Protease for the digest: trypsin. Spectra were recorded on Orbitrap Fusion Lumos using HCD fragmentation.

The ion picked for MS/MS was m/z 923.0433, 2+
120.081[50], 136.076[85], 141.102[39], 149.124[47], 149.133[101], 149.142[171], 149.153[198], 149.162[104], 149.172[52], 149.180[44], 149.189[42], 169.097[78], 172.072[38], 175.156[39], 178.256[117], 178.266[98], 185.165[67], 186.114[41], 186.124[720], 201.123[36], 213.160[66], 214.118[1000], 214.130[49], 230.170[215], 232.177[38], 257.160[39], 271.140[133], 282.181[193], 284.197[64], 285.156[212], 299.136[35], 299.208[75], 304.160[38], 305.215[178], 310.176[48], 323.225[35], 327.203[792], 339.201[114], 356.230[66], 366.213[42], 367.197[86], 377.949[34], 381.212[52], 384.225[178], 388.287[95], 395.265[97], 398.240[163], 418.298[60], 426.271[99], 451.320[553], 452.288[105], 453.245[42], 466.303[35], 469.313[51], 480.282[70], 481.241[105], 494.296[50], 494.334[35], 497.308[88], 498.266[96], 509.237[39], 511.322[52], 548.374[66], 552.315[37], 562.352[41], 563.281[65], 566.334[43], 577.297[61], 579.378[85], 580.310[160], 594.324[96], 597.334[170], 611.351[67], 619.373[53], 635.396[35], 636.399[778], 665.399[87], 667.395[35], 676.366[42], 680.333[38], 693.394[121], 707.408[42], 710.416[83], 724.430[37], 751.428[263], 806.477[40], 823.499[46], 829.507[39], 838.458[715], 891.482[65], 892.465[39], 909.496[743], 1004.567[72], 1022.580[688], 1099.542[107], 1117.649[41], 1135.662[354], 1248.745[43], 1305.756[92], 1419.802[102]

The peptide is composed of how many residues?
Number of residues: 15.

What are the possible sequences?
  NVIVNGLILASDGQK[TMTpro], probability 0.99

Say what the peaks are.
int. NG = 172.072, int. VI-28 = 185.165, a_2 = 186.124, int. VI = 213.160, b_2 = 214.118, int. VNG = 271.140, int. GLI = 284.197, int. NGL = 285.156, a_3 = 299.208, tag ion = 305.215, b_3-17 = 310.176, b_3 = 327.203, int. IVNG = 384.225, int. NGLI = 398.240, b_4 = 426.271, y_1 = 451.320, y_2-17 = 562.352, y_2 = 579.378, b_6-17 = 580.310, b_6 = 597.334, y_3-17 = 619.373, y_3 = 636.399, b_7-17 = 693.394, b_7 = 710.416, y_4 = 751.428, b_8-17 = 806.477, b_8 = 823.499, y_5 = 838.458, y_6-18 = 891.482, y_6-17 = 892.465, y_6 = 909.496, y_7-18 = 1004.567, y_7 = 1022.580, y_8-18 = 1117.649, y_8 = 1135.662, y_9 = 1248.745, y_11 = 1419.802

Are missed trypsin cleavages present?
No.